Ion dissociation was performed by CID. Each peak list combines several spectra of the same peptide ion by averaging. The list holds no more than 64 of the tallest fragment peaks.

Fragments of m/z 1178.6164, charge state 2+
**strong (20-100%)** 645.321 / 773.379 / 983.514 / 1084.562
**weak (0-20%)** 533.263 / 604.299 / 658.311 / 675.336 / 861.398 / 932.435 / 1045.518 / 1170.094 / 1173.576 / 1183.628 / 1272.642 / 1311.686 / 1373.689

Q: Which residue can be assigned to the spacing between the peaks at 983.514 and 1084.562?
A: The gap is 101.048, which matches threonine (T), residue mass 101.048.

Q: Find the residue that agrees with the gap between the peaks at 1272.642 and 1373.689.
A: Gap: 101.047 | Match: threonine (T) | Residue mass: 101.048

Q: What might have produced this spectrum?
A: {"NTFGLAAGEALQVTPLQPGQSTR": 0.99}

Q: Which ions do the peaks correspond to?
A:
645.321,y6+
983.514,y9+
1084.562,y10+
773.379,y7+
932.435,b10+
1272.642,b13+
1045.518,b11+
861.398,b9+
675.336,b7+
1183.628,y11+
604.299,b6+
1373.689,b14+
658.311,b7-NH3+
1170.094,p-NH3++
1311.686,y12+
1173.576,b12+
533.263,b5+

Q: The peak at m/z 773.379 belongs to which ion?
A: The identity of the m/z 773.379 peak is y7+: the last 7 residues (QPGQSTR), charge 1+.

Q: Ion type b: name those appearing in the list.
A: b5, b6, b7, b9, b10, b11, b12, b13 and b14.

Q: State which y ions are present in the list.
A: y6, y7, y9, y10, y11 and y12.